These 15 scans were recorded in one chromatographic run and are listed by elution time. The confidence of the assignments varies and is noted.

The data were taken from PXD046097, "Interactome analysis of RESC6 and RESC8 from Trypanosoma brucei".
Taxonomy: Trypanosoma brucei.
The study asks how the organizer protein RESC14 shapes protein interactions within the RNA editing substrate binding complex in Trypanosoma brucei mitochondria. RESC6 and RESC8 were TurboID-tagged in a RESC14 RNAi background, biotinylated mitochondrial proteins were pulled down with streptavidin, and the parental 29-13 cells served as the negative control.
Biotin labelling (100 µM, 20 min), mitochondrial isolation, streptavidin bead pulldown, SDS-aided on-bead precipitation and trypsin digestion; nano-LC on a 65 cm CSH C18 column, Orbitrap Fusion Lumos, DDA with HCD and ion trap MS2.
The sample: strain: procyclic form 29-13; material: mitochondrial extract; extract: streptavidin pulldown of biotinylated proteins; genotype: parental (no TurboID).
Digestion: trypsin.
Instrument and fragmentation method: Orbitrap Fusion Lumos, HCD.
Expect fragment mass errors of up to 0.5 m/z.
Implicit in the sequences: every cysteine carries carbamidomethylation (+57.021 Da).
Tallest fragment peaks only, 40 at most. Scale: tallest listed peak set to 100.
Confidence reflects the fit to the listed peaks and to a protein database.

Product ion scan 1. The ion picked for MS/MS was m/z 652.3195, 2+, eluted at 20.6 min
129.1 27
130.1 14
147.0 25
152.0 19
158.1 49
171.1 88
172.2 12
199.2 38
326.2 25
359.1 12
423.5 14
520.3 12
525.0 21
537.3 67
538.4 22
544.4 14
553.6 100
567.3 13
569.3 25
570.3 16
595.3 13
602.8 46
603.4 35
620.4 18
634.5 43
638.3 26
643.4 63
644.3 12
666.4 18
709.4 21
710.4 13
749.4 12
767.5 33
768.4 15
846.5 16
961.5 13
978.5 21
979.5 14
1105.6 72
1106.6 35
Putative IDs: none found
Precursor neutral mass: 1302.624 Da

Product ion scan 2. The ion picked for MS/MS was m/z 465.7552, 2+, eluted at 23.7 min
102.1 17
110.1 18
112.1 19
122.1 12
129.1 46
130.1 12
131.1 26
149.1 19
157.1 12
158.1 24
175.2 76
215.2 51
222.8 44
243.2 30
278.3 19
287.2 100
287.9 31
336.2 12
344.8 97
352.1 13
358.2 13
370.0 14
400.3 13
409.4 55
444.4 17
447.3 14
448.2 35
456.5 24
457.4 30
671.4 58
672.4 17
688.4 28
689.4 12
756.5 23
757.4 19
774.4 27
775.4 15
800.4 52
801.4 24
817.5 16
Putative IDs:
1. EIEDRLR (confidence 80%)
Precursor neutral mass: 929.496 Da
Ion assignments: a1 = 102.1 | y1-H2O = 157.1 | y1-NH3 = 158.1 | y1 = 175.2 | a2 = 215.2 | b2 = 243.2 | y5++ = 344.8 | y3 = 444.4 | y5-NH3 = 671.4 | y5-NH3 isotope = 672.4 | y5 = 688.4 | y5 isotope = 689.4 | b6 = 756.5 | y6 = 801.4

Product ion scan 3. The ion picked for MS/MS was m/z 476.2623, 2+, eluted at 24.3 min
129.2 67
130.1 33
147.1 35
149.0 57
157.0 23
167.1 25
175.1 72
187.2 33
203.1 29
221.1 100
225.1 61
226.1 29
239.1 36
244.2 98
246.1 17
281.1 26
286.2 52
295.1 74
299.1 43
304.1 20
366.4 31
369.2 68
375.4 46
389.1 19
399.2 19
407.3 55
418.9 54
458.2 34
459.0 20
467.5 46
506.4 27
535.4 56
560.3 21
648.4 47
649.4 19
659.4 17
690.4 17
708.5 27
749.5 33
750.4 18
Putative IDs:
1. DSTIKYPK (confidence 99%)
Elemental formula: C43H70N10O14
Monoisotopic mass: 950.5073 Da
Protein's organism: Trypanosoma brucei
Precursor neutral mass: 950.510 Da
Cleavage: one end was not made by the enzyme
Ion assignments: y1-H2O = 129.2 | y1 = 147.1 | a2 = 175.1 | b2 = 203.1 | y2 = 244.2 | b3-H2O = 286.2 | b3 = 304.1 | y6++ = 375.4 | b4-H2O = 399.2 | y3 = 407.3 | y7++ = 418.9 | parent-H2O++ = 467.5 | y4 = 535.4 | y5 = 648.4 | y5 isotope = 649.4 | b6-H2O = 690.4 | b6 = 708.5 | y6 = 749.5 | y6 isotope = 750.4

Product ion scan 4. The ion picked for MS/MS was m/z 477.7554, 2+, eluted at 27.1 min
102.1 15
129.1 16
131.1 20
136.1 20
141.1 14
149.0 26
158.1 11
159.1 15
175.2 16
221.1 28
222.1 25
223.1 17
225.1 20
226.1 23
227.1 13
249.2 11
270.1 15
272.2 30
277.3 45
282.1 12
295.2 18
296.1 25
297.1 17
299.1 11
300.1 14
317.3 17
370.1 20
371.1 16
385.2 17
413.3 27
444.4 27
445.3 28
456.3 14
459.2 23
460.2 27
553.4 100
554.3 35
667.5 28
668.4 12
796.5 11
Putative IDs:
1. ASENPALPR (confidence 99%)
Elemental formula: C40H67N13O14
Monoisotopic mass: 953.4930 Da
Protein's organism: Trypanosoma brucei
Precursor neutral mass: 953.496 Da
Cleavage: one end was not made by the enzyme
Ion assignments: a2 = 131.1 | b2-H2O = 141.1 | y1-NH3 = 158.1 | b2 = 159.1 | y1 = 175.2 | b3-H2O = 270.1 | y2 = 272.2 | y5++ = 277.3 | y3 = 385.2 | y4 = 456.3 | y5 = 553.4 | y5 isotope = 554.3 | y6 = 667.5 | y6 isotope = 668.4 | y7 = 796.5

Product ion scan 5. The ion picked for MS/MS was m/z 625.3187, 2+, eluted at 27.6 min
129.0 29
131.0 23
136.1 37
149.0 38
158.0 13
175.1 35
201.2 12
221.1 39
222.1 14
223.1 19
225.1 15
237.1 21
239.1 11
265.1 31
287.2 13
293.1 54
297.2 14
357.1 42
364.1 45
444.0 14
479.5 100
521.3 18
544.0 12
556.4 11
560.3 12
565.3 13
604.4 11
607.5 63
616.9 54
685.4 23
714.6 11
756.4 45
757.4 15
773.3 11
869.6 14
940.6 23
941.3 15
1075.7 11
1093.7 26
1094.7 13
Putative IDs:
1. YEALAEQNRR (confidence 99%)
Elemental formula: C52H84N18O18
Monoisotopic mass: 1248.6211 Da
Precursor neutral mass: 1248.623 Da
Cleavage: one end was not made by the enzyme
Ion assignments: y1-NH3 = 158.0 | y1 = 175.1 | a2 = 265.1 | b2 = 293.1 | b3 = 364.1 | y7++ = 444.0 | y8++ = 479.5 | y9++ = 544.0 | y4-NH3 = 556.4 | y5-NH3 = 685.4 | y6 = 773.3 | y8-NH3 = 940.6 | b9 = 1075.7

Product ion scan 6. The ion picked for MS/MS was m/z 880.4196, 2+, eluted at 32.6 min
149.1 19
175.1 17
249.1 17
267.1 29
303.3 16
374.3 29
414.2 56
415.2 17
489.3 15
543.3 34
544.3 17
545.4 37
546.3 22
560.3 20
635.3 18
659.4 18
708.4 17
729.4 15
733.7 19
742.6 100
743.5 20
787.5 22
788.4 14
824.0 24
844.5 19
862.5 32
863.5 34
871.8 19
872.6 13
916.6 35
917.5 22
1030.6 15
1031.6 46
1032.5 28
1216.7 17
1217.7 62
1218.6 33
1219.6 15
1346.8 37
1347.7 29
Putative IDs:
1. IYHEWN(deam)EGGKPCLR (confidence 98%)
Elemental formula: C78H114N22O23S
Monoisotopic mass: 1758.8148 Da
Protein's organism: Trypanosoma brucei
Precursor neutral mass: 1758.825 Da
Ion assignments: y1 = 175.1 | a2 = 249.1 | b3 = 414.2 | b3 isotope = 415.2 | b4 = 543.3 | y4 = 545.4 | b5 = 729.4 | y12++ = 742.6 | y7 = 787.5 | y7 isotope = 788.4 | y13++ = 824.0 | b6 = 844.5 | parent-H2O++ = 871.8 | y8 = 916.6 | y8 isotope = 917.5 | b8 = 1030.6 | y9 = 1031.6 | y9 isotope = 1032.5 | y10 = 1217.7 | y10 isotope = 1218.6 | y11 = 1346.8 | y11 isotope = 1347.7

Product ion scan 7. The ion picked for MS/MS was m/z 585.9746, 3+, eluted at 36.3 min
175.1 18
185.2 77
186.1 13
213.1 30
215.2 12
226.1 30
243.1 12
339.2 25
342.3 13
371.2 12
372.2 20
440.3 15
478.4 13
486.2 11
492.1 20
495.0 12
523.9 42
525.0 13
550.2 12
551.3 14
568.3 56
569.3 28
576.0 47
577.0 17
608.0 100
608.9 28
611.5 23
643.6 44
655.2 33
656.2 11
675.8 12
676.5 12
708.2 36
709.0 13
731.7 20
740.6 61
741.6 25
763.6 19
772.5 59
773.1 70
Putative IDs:
1. VIEEAPAP(ox)GLSVDMRR (confidence 55%)
2. VIEEAPAPGLSVDM(ox)RR (confidence 30%)
Localization is not certain.
Protein's organism: Trypanosoma brucei
Precursor neutral mass: 1754.902 Da
Ion assignments for the leading candidate: y1 = 175.1 | a2 = 185.2 | b2 = 213.1 | b3 = 342.3 | y9++ = 523.9 | y11++ = 608.0 | y12++ = 643.6 | y5 = 676.5 | y13++ = 708.2 | y14++ = 772.5

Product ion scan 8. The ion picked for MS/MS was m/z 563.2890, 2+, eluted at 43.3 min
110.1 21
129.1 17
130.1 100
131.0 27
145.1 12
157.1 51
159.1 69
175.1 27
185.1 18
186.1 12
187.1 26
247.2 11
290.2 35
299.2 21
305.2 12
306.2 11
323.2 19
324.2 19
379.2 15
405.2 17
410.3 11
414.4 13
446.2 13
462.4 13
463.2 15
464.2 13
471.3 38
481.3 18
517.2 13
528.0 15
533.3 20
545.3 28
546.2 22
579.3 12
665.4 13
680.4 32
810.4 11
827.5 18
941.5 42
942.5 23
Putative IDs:
1. AINFFKDDR (confidence 99%)
Elemental formula: C51H76N14O15
Monoisotopic mass: 1124.5615 Da
Protein's organism: Trypanosoma brucei
Precursor neutral mass: 1124.563 Da
Cleavage: one end was not made by the enzyme
Ion assignments: a2 or y1-H2O = 157.1 | y1 = 175.1 | b2 = 185.1 | y2 = 290.2 | b3 = 299.2 | y3 = 405.2 | y6++ = 414.4 | b4 = 446.2 | y7-H2O++ = 462.4 | y7++ = 471.3 | y8++ = 528.0 | y4 = 533.3 | y5 = 680.4 | y6-NH3 = 810.4 | y6 = 827.5 | y7 = 941.5 | y7 isotope = 942.5

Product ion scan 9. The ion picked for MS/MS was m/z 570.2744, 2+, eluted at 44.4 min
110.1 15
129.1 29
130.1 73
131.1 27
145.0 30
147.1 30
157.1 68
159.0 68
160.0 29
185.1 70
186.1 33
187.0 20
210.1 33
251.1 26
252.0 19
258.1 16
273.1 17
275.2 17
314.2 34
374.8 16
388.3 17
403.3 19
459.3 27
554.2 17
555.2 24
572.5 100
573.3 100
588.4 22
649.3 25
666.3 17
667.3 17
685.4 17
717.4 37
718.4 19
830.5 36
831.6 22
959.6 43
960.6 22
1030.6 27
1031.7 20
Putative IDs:
1. EACLNELYK (confidence 55%)
Precursor neutral mass: 1138.534 Da
Ion assignments: y1-H2O = 129.1 | y1 = 147.1 | b5 = 588.4 | y5 = 666.3 | b6 = 717.4 | b6 isotope = 718.4 | b7 = 830.5 | b7 isotope = 831.6

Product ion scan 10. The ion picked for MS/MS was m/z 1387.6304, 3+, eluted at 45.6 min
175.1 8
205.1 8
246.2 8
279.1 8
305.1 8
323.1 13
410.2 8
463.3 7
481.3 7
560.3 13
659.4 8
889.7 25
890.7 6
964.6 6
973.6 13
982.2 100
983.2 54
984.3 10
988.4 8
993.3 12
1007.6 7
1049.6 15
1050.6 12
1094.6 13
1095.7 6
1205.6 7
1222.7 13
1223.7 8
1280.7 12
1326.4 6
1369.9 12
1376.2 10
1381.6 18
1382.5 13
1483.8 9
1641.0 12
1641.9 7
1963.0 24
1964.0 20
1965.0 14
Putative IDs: not identified
Precursor neutral mass: 4159.869 Da

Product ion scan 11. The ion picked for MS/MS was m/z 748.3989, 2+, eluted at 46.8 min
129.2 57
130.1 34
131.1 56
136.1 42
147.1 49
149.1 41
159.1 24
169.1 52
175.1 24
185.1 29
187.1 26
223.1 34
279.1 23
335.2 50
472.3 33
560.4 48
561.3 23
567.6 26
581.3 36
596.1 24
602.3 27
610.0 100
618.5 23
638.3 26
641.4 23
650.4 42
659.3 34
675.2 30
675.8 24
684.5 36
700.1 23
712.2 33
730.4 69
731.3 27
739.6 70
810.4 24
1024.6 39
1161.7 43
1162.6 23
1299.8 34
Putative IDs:
1. PVTTMRPQLHGMK (confidence 99%)
Elemental formula: C64H110N20O17S2
Monoisotopic mass: 1494.7799 Da
Protein's organism: Trypanosoma brucei
Precursor neutral mass: 1494.783 Da
Cleavage: one end was not made by the enzyme
Ion assignments: y1-H2O = 129.2 | y1 = 147.1 | a2 = 169.1 | y3 = 335.2 | y4 = 472.3 | b10++ = 581.3 | b11++ = 610.0 | y11-H2O++ = 641.4 | y11++ = 650.4 | y12++ = 700.1 | parent-H2O++ = 739.6 | y7 = 810.4 | b9 = 1024.6 | b10 = 1161.7 | b10 isotope = 1162.6 | y11 = 1299.8

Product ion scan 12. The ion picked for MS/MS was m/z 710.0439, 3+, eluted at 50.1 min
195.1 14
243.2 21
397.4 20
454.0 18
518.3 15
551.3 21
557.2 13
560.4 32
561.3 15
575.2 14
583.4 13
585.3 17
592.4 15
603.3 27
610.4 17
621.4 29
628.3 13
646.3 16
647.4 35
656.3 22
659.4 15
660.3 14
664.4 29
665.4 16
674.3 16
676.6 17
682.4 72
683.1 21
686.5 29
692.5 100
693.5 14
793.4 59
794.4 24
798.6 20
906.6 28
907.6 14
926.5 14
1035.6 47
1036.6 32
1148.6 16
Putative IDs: unassigned
Precursor neutral mass: 2127.110 Da

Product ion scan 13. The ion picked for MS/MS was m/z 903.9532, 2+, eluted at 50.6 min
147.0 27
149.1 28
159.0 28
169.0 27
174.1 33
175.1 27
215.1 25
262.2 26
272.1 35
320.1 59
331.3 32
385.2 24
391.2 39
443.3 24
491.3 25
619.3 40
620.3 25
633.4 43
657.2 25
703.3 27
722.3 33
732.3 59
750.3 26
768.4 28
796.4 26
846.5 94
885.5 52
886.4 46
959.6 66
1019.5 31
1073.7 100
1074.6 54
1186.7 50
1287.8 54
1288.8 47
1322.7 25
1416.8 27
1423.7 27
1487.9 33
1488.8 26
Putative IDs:
1. TW(diox)AETLNLNLQQTSR (confidence 90%)
Elemental formula: C76H123N23O28
Monoisotopic mass: 1805.8908 Da
Protein's organism: Trypanosoma brucei
Precursor neutral mass: 1805.892 Da
Ion assignments: y2 = 262.2 | b2 = 320.1 | b3 = 391.2 | y4 = 491.3 | y5 = 619.3 | y6 = 732.3 | y7 = 846.5 | y8 = 959.6 | y9 = 1073.7 | y9 isotope = 1074.6 | y10 = 1186.7 | y11 = 1287.8 | y11 isotope = 1288.8 | y12 = 1416.8 | y13 = 1487.9 | y13 isotope = 1488.8

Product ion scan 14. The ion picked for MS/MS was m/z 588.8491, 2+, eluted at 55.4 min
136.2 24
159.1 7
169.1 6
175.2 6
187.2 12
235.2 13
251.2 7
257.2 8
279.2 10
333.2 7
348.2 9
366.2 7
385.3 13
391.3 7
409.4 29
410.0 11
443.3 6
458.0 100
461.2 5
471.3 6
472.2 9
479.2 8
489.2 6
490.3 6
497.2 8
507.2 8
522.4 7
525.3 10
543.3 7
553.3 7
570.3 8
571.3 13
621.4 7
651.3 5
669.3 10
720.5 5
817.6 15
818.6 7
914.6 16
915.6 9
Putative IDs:
1. YVPPVVHPLR (confidence 99%)
Elemental formula: C57H89N15O12
Monoisotopic mass: 1175.6815 Da
Protein's organism: Trypanosoma brucei
Precursor neutral mass: 1175.684 Da
Cleavage: one end was not made by the enzyme
Ion assignments: y1 = 175.2 | a2 = 235.2 | y3 = 385.3 | y7++ = 409.4 | y8++ = 458.0 | y9++ = 507.2 | y4 = 522.4 | y5 = 621.4 | y6 = 720.5 | y7 = 817.6 | y7 isotope = 818.6 | y8 = 914.6 | y8 isotope = 915.6

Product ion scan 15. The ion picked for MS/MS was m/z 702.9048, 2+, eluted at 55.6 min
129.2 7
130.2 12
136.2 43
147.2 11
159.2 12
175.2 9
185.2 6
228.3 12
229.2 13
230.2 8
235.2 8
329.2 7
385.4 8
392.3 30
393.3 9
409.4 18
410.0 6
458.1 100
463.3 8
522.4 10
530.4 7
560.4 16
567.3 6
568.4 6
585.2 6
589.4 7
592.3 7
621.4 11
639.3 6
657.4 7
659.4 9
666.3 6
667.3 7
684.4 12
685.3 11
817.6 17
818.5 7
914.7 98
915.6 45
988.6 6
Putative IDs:
1. LDYVPPVVHPLR (confidence 99%)
Elemental formula: C67H105N17O16
Monoisotopic mass: 1403.7925 Da
Protein's organism: Trypanosoma brucei
Precursor neutral mass: 1403.795 Da
Cleavage: one end was not made by the enzyme
Ion assignments: immonium Y = 136.2 | y1 = 175.2 | b2 = 229.2 | y3 = 385.4 | b3 = 392.3 | b3 isotope = 393.3 | y7++ = 409.4 | y8++ = 458.1 | a4 = 463.3 | y4 = 522.4 | a5 = 560.4 | y5 = 621.4 | a6 = 657.4 | y7 = 817.6 | y7 isotope = 818.5 | y8 = 914.7 | y8 isotope = 915.6